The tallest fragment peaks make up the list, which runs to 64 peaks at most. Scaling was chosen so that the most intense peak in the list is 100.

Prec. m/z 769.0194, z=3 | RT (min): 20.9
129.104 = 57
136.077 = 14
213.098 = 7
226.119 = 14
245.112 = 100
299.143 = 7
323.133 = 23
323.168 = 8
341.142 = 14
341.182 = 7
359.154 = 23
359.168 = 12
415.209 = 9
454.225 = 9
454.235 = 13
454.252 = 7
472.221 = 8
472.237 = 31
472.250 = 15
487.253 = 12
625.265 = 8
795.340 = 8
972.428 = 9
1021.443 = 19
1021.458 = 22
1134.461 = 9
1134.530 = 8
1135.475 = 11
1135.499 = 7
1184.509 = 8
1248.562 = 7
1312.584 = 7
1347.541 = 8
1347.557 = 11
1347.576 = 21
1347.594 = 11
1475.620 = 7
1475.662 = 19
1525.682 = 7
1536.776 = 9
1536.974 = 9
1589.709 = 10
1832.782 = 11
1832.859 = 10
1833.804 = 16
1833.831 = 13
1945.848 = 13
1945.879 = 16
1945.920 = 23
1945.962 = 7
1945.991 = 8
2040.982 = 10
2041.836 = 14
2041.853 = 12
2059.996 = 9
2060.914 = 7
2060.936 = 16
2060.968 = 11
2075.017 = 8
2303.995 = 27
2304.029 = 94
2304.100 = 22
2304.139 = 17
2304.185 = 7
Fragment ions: 136.08 = immonium Y, 245.11 = y2, 341.14 = b3-H2O, 341.18 = internal PDK, 359.15 = b3, 454.23 = b4-H2O, 472.24 = b4, 487.25 = y4, 795.34 = b12-NH3 2+, 1475.66 = b11-NH3, 1589.71 = b12-NH3, 1833.80 = y14, 2060.94 = b16, 2075.02 = y16
Proposed peptide: DDKIYYFFREDNPDKNPE (0.90)
Modified residues: none | Formula: C104H145N25O35 | Calculated mass: 2304.0335 Da | Mass error: +1.2 ppm | Explained intensity: 29% | Bond coverage: 5 of 17 | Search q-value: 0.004 | Protein's organism: Homo sapiens | Residues whose order the peaks leave open: Y5-D14, K15-N16, P17-E18

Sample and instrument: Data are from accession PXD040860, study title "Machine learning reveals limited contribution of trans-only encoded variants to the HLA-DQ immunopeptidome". Sample from Homo sapiens. Sample conditions: run type: fraction series; strain: IHW09072; material: HLA-homozygous B lymphoblastoid cells; medium: RPMI with 15% fetal bovine serum and sodium pyruvate; extract: HLA-DQ-bound peptides (SPVL3 antibody affinity eluate); fraction: RP-HPLC fraction 22. Note that the peptides were measured with no protease digestion. Data acquired on TripleTOF 5600.